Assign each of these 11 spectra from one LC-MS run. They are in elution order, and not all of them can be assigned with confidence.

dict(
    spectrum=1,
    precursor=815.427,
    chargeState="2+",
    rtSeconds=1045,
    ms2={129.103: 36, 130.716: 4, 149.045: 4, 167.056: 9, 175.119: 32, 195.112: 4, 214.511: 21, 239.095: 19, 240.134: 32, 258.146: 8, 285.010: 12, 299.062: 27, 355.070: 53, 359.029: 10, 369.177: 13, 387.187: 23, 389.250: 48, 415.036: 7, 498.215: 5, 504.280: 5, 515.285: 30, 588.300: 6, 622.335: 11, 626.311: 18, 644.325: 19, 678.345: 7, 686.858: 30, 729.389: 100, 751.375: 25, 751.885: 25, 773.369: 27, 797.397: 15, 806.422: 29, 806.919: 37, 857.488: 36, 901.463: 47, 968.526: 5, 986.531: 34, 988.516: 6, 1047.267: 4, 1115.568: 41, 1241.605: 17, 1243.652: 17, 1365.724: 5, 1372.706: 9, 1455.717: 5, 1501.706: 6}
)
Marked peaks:
| m/z | ion |
|---|---|
| 175.12 | y1+ |
| 240.13 | b2-H2O+ |
| 258.15 | b2+ |
| 369.18 | b3-H2O+ |
| 387.19 | b3+ |
| 389.25 | y3+ |
| 504.28 | y4+ |
| 515.29 | b4+ |
| 622.34 | y10++ |
| 626.31 | b5-H2O+ |
| 644.33 | b5+ |
| 678.35 | y11-NH3++ |
| 686.86 | y11++ |
| 729.39 | y6+ |
| 751.38 | y12++ |
| 773.37 | b6+ |
| 806.42 | prec-H2O++ |
| 806.92 | prec-NH3++ |
| 857.49 | y7+ |
| 901.46 | b7+ |
| 968.53 | y8-H2O+ |
| 986.53 | y8+ |
| 1115.57 | y9+ |
| 1241.61 | b10+ |
| 1243.65 | y10+ |
| 1372.71 | y11+ |
| 1455.72 | b12+ |
Interpretation: KEEKEEKPQDTIR (99%)
Calculated mass: 1628.8370 Da | Residues the ladder does not order: P8-Q9, T11-I12

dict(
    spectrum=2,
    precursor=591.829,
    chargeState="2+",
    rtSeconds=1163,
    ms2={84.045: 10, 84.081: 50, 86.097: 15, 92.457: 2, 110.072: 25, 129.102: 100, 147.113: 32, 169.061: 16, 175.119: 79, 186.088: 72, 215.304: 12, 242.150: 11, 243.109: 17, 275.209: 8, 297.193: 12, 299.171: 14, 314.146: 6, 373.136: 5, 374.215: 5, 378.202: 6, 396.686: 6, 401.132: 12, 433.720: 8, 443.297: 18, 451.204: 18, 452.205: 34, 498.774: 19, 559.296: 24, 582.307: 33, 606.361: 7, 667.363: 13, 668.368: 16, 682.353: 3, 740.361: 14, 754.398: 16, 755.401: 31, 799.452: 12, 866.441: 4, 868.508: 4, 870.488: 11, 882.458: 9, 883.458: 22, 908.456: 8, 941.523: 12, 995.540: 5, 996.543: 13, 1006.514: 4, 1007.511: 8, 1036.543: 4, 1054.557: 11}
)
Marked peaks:
| m/z | ion |
|---|---|
| 84.05 | Imm-E-H2O |
| 84.08 | Imm-K-NH3 |
| 129.10 | y1-H2O+ |
| 147.11 | y1+ |
| 275.21 | y2+ |
| 443.30 | y4+ |
| 559.30 | b5-H2O+ |
| 606.36 | y5+ |
| 740.36 | b6+ |
| 908.46 | b8+ |
| 1036.54 | b9+ |
| 1054.56 | y9+ |
Interpretation: KGEYVYPAKK (90%)
Calculated mass: 1181.6445 Da | Residues the ladder does not order: G2-V5, P7-A8

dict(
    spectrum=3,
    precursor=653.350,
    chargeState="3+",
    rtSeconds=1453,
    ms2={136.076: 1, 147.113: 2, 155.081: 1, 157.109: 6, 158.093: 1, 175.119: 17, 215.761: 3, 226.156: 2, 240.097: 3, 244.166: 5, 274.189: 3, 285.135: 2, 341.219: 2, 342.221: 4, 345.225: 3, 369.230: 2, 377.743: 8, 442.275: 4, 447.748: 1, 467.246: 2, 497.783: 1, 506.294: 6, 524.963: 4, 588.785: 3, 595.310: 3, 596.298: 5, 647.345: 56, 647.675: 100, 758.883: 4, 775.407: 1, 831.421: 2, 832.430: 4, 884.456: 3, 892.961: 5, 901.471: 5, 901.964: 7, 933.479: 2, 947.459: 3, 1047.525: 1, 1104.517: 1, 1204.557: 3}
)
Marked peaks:
| m/z | ion |
|---|---|
| 136.08 | Imm-Y |
| 157.11 | y1-H2O+ |
| 158.09 | y1-NH3+ |
| 175.12 | y1+ |
| 240.10 | b2-NH3+ |
| 274.19 | y2+ |
| 345.23 | y3+ |
| 369.23 | y6-NH3++ |
| 377.74 | y6++ |
| 442.28 | y4+ |
| 497.78 | y8-NH3++ |
| 506.29 | y8++ |
| 524.96 | y12+++ |
| 647.35 | prec-H2O+++ |
| 647.68 | prec-NH3+++ |
| 758.88 | b11++ |
| 947.46 | b7+ |
| 1204.56 | b9+ |
Interpretation: QQELRYEQERRPAVR (90%)
Calculated mass: 1957.0242 Da | Residues the ladder does not order: Q1-E3, L4-E7, Q8-E9

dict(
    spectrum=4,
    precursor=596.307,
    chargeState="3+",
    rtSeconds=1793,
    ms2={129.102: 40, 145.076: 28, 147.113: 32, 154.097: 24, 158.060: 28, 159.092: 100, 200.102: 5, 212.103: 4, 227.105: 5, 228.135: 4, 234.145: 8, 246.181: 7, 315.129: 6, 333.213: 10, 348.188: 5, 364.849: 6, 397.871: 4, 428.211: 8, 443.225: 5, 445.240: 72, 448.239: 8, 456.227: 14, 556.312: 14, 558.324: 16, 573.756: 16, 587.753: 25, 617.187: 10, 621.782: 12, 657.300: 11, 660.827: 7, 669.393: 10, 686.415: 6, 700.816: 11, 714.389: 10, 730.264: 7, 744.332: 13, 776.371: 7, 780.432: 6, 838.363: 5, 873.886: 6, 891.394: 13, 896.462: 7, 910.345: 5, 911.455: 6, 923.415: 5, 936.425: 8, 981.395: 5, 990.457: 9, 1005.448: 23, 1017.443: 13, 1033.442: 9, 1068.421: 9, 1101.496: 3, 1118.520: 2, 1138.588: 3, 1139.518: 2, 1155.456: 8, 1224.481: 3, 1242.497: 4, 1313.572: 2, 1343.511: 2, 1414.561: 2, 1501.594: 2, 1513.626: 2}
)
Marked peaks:
| m/z | ion |
|---|---|
| 129.10 | y1-H2O+ |
| 147.11 | y1+ |
| 227.11 | b2-NH3+ |
| 443.23 | b4+ |
| 556.31 | b5+ |
| 669.39 | b6+ |
| 776.37 | y7+ |
| 780.43 | b7-NH3+ |
| 891.39 | y8+ |
| 990.46 | y9+ |
| 1101.50 | y10-NH3+ |
| 1118.52 | y10+ |
Interpretation: KDQAILQVDGNHGTYK (90%)
Calculated mass: 1785.9010 Da | Residues the ladder does not order: K1-A4, G10-Y15

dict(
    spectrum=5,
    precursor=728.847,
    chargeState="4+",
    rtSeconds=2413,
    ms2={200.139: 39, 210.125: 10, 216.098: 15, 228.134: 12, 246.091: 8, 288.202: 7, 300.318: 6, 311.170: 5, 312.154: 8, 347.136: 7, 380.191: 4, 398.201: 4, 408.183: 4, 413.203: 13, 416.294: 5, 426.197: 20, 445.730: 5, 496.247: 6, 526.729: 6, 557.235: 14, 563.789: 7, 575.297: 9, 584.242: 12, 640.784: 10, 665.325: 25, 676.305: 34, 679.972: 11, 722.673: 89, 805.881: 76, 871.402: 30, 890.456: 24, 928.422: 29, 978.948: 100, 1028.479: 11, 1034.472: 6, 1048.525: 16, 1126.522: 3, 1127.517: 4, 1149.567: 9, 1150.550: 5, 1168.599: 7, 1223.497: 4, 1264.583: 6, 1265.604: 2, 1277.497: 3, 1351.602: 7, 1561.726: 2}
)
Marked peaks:
| m/z | ion |
|---|---|
| 200.14 | y3-NH3++ |
| 413.20 | internal-PSLD |
| 416.29 | y3+ |
| 445.73 | y7++ |
| 496.25 | y8++ |
| 526.73 | b9++ |
| 575.30 | y10++ |
| 584.24 | b10++ |
| 640.78 | b11++ |
| 676.31 | b12++ |
| 890.46 | y7+ |
| 1048.53 | y9+ |
| 1149.57 | y10+ |
| 1264.58 | y11+ |
| 1351.60 | b12+ |
Interpretation: KDNGEFSHHDLAPSLDTGTTEEDRLK (90%)
Calculated mass: 2911.3584 Da | Residues the ladder does not order: K1-H9, P13-L15, T20-D23, R24-K26

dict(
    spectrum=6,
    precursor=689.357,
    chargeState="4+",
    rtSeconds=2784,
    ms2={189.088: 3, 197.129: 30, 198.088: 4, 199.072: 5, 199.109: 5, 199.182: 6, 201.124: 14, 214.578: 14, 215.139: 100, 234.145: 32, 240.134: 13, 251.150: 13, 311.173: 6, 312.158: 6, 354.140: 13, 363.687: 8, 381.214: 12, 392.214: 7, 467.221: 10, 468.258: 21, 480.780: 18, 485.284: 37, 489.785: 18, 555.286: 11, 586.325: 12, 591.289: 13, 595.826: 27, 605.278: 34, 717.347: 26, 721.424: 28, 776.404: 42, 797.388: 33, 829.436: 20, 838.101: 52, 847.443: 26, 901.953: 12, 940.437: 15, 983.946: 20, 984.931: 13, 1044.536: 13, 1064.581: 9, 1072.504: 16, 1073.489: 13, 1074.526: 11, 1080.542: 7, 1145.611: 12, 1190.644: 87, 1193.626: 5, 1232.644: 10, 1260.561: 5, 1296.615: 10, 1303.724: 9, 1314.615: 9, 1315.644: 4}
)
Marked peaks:
| m/z | ion |
|---|---|
| 201.12 | internal-IS |
| 215.14 | a2+ |
| 234.15 | y2+ |
| 251.15 | internal-HL |
| 312.16 | b3-H2O+ |
| 354.14 | internal-SEH |
| 381.21 | y3+ |
| 480.78 | y8-H2O++ |
| 489.79 | y8++ |
| 595.83 | y10++ |
| 717.35 | b13-H2O++ |
| 721.42 | y6+ |
| 776.40 | y13-H2O++ |
| 797.39 | b7-H2O+ |
| 838.10 | y22+++ |
| 1080.54 | b10-H2O+ |
| 1190.64 | y10+ |
| 1296.62 | b12-H2O+ |
| 1303.72 | y11+ |
| 1314.62 | b12+ |
Interpretation: EISQSRNPSVSEHLPDEKVQLFSK (90%)
Calculated mass: 2753.3984 Da | Residues the ladder does not order: E1-I2, S3-E12, P15-D16, E17-K18, V19-L21, S23-K24

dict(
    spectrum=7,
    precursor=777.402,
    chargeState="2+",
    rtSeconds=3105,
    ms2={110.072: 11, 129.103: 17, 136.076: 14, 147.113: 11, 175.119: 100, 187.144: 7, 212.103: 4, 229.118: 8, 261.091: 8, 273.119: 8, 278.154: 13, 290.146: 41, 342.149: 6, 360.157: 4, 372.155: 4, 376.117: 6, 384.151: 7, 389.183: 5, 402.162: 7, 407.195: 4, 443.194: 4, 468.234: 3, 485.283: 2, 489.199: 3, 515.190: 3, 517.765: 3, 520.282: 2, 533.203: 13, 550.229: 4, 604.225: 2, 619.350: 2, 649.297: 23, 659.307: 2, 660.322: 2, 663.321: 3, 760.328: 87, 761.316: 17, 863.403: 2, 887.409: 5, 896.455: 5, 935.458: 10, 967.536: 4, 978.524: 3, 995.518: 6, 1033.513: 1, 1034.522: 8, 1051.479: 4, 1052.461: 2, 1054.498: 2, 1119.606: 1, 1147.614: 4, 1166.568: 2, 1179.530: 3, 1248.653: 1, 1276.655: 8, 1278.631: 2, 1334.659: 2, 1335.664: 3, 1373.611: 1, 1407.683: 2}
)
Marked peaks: no ion series assigned
Interpretation: none found

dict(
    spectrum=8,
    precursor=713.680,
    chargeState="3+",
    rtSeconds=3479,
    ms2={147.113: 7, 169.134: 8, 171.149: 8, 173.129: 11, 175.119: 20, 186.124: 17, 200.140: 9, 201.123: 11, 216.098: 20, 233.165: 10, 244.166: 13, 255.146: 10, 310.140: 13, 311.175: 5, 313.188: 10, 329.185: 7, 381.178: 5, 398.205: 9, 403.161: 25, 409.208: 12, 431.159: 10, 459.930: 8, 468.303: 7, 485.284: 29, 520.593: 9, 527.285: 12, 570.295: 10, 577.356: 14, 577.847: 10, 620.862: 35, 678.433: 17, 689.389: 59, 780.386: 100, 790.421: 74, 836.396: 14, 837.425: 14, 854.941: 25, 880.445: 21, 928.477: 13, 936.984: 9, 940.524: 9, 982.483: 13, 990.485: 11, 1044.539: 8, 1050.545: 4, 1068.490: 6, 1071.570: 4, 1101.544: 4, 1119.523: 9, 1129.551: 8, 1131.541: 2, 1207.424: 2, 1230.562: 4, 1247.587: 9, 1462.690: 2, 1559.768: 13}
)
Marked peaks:
| m/z | ion |
|---|---|
| 175.12 | y1+ |
| 186.12 | y3++ |
| 255.15 | y2-NH3+ |
| 403.16 | a4+ |
| 431.16 | b4+ |
| 620.86 | y11++ |
| 678.43 | y6+ |
| 689.39 | y12++ |
| 790.42 | y14++ |
| 854.94 | y15++ |
| 928.48 | y16++ |
Interpretation: (-17.03)-QGDFESDHSGYVRPLPVPR (99%)
Calculated mass: 2138.0181 Da | Residues the ladder does not order: Q1-D3, S6-D7, S9-R13, P14-P16, V17-P18

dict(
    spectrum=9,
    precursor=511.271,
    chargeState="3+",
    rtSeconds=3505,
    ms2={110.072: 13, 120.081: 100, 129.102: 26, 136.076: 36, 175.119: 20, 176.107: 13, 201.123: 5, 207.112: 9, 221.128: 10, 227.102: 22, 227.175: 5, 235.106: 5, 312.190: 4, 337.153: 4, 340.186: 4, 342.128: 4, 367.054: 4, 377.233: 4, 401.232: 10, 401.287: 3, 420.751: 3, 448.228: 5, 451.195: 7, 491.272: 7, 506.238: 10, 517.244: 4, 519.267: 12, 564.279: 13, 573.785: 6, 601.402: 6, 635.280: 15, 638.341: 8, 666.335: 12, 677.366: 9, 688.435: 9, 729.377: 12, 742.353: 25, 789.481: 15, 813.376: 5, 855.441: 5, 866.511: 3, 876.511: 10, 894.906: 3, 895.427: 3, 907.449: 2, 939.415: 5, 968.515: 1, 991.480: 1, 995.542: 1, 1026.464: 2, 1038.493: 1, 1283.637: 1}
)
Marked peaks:
| m/z | ion |
|---|---|
| 129.10 | y1-H2O+ |
| 201.12 | b3++ |
| 337.15 | y3+ |
| 401.23 | b3+ |
| 451.20 | y4+ |
| 564.28 | y5+ |
| 677.37 | y6+ |
| 742.35 | b6+ |
| 855.44 | b7+ |
| 968.52 | b8+ |
Interpretation: RIMPEDIIINCSK (99%)
Calculated mass: 1530.7898 Da | Residues the ladder does not order: R1-M3, P4-D6, C11-K13

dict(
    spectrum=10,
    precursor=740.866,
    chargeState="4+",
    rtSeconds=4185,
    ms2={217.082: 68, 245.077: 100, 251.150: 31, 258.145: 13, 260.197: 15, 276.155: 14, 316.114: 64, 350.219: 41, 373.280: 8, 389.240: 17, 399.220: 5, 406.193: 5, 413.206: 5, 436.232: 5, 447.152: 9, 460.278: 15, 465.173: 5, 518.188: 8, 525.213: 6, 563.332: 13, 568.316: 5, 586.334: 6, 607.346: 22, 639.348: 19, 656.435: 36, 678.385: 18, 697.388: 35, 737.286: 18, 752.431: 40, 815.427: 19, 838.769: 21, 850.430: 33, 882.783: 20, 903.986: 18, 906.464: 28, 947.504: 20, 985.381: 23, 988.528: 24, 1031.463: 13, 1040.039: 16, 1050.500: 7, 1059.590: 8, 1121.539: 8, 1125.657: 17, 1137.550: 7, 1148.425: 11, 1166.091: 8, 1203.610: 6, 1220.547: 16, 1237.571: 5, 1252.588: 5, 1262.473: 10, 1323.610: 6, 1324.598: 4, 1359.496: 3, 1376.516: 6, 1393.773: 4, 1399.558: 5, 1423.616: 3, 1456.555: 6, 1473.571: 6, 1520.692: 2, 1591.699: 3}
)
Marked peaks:
| m/z | ion |
|---|---|
| 217.08 | a2+ |
| 245.08 | b2+ |
| 258.15 | internal-EK |
| 260.20 | y2+ |
| 316.11 | b3+ |
| 373.28 | y3+ |
| 413.21 | internal-PSLD |
| 447.15 | b4+ |
| 518.19 | b5+ |
| 563.33 | y10++ |
| 656.44 | y6+ |
| 697.39 | y13++ |
| 838.77 | y24+++ |
| 1031.46 | b20++ |
| 1040.04 | y19++ |
| 1125.66 | y10+ |
| 1393.77 | y13+ |
Interpretation: DEAMAIGGHWSPSLDGPNPEKDPSVLIK (90%)
Calculated mass: 2959.4386 Da | Residues the ladder does not order: D1-E2, I6-H9, W10-D15, G16-N18, P19-E20, K21-D22, P23-V25, I27-K28

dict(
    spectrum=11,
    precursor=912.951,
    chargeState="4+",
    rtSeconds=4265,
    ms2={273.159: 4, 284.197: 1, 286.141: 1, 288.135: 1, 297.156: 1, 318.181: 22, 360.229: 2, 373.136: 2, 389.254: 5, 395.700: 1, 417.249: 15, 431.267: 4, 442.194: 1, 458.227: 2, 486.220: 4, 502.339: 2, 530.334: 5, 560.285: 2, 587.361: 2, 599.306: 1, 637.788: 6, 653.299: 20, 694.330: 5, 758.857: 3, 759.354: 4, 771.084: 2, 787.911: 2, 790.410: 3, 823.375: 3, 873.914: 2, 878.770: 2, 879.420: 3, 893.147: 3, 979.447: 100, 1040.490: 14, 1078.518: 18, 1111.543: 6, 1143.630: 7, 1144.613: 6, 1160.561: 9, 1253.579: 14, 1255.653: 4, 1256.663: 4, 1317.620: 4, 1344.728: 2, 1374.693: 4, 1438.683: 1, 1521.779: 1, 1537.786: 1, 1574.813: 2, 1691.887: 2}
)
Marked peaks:
| m/z | ion |
|---|---|
| 286.14 | internal-LGD |
| 318.18 | b3+ |
| 360.23 | internal-FVL |
| 373.14 | internal-GDAE |
| 389.25 | a4+ |
| 395.70 | y9++ |
| 417.25 | b4+ |
| 442.19 | internal-PGGTE |
| 502.34 | a5+ |
| 530.33 | b5+ |
| 587.36 | b6+ |
| 637.79 | y13++ |
| 653.30 | y20+++ |
| 694.33 | y14++ |
| 758.86 | y15++ |
| 759.35 | y15++ M+1 |
| 787.91 | b16-H2O++ |
| 823.38 | y16++ |
| 979.45 | y20++ |
| 1040.49 | y32+++ |
| 1143.63 | b11+ |
| 1253.58 | y26++ |
| 1317.62 | y27++ |
| 1344.73 | b14+ |
| 1438.68 | y29++ |
| 1574.81 | b16-H2O+ |
| 1691.89 | b17+ |
Interpretation: AVFVLGDAELKGSGFTVPGGTEELPEEEGGGGSSGRR (90%)
Calculated mass: 3647.7703 Da | Residues the ladder does not order: A1-F3, D7-A8, E9-L10, G12-G14, F15-V17, P18-T21, P25-E28, G29-R37

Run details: Sample source (organism): Mus musculus. Conditions of this sample: material: nuclear extract; extract: GFP-trap immunoprecipitate. Protease used: trypsin. The spectra come from Q Exactive HF-X, and fragmentation was by HCD.